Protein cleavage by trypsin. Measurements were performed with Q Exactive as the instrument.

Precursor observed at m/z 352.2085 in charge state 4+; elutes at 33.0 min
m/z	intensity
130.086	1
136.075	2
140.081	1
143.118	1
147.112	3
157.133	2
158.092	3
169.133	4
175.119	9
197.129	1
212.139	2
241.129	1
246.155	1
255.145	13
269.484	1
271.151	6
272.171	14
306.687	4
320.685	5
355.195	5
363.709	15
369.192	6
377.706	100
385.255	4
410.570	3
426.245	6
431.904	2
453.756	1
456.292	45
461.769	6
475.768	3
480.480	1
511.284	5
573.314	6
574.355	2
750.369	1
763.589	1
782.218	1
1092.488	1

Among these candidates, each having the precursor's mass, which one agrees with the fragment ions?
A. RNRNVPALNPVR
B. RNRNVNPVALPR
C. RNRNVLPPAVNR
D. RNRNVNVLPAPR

Option: B; peptide: RNRNVNPVALPR.

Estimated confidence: very high, 99%
Peaks accounted for: 175.119 -> y1, 272.171 -> y2, 385.255 -> y3, 456.292 -> y4, 271.151 -> b2, 320.685 -> b5²⁺, 377.706 -> b6²⁺, 475.768 -> b8²⁺, 511.284 -> b9²⁺, 158.092 -> y1-NH3, 255.145 -> y2-NH3, 369.192 -> b6-NH3²⁺, 169.133 -> int PV-CO, 197.129 -> int PV